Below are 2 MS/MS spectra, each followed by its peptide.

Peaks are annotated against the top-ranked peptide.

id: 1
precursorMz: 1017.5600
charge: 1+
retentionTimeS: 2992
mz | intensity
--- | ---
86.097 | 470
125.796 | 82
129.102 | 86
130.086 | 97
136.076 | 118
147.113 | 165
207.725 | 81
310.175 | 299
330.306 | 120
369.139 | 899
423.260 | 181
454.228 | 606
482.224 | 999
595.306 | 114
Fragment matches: y1 +K at 147.11; y2 +Y at 310.18; y3 +L at 423.26; b4 at 369.14; b5 +I at 482.22; b6 +L at 595.31; y1-H2O at 129.10; a5 at 454.23; Imm-L/I at 86.10; Imm-Y at 136.08
Possible sequences: {"[Gln->pyro-Glu]-QAADILLYK": 0.99}
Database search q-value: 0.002 | Source protein: Tryptophan--tRNA ligase, mitochondrial (WARS2, Q9UGM6) | Protein's organism: Homo sapiens

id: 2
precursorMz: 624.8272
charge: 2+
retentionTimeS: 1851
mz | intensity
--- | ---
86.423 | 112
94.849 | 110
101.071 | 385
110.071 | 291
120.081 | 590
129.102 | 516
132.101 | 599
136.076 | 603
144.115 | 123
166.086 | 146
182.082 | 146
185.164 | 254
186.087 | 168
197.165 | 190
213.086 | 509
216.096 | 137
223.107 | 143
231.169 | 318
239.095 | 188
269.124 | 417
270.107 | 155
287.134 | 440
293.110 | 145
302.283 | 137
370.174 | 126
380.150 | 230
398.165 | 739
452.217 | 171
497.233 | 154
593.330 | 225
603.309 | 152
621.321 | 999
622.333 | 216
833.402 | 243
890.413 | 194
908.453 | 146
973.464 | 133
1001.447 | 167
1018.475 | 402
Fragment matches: y1 +I at 132.10; y2 +V at 231.17; b5 at 621.32; b7 +PD at 833.40; b8 +G at 890.41; b9 +Q at 1018.48; b5-H2O at 603.31; b9-NH3 at 1001.45; a5 at 593.33; int. PDG at 270.11; int. PDGQ at 398.17; int. PDGQV at 497.23; Imm-Q at 101.07; Imm-Y at 136.08
Possible sequences: {"KSYELPDGQVI": 0.95}
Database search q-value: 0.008

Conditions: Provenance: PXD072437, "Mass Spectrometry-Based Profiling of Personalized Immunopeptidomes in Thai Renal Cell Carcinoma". The origin of the sample is Homo sapiens. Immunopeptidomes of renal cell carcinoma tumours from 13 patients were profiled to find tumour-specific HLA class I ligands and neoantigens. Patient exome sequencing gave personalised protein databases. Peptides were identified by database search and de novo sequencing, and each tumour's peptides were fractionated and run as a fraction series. Tissue pulverised and lysed; HLA class I complexes immunopurified with W6/32 antibody on Protein G; peptides eluted in 10% acetic acid; offline RP-HPLC into 11 pooled fractions; nano LC-MS/MS on Q Exactive, label-free. Data were acquired on peptides that had not been treated with a protease. Recorded on Q Exactive HF.